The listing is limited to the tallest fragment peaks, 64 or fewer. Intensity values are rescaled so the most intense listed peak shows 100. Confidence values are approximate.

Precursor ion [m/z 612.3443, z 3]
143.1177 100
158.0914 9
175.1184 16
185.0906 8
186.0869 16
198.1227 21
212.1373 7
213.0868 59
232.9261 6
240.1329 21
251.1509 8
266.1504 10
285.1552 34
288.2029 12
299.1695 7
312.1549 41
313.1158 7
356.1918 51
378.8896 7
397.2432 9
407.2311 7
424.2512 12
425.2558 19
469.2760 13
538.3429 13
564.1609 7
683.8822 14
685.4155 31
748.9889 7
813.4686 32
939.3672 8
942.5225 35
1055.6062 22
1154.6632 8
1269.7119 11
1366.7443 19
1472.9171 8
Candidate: (+57.02)-LNALPDVLEQFIHLR
Certainty: fair
Peak labels:
a1	143.12
y1-NH3	158.09
y1	175.12
int. PD-CO	185.09
int. NA	186.09
int. PD	213.09
int. IH	251.15
b2	285.16
y2	288.20
int. NAL	299.17
int. PDV	312.15
b3	356.19
y3	425.26
b4	469.28
y4	538.34
y11²⁺	683.88
y5	685.42
y6	813.47
y7	942.52
y8	1055.61
y9	1154.66
y10	1269.71
y11	1366.74

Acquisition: The sample comes from Escherichia coli. The digestion used trypsin. MS instrument: Q Exactive | fragmentation: HCD.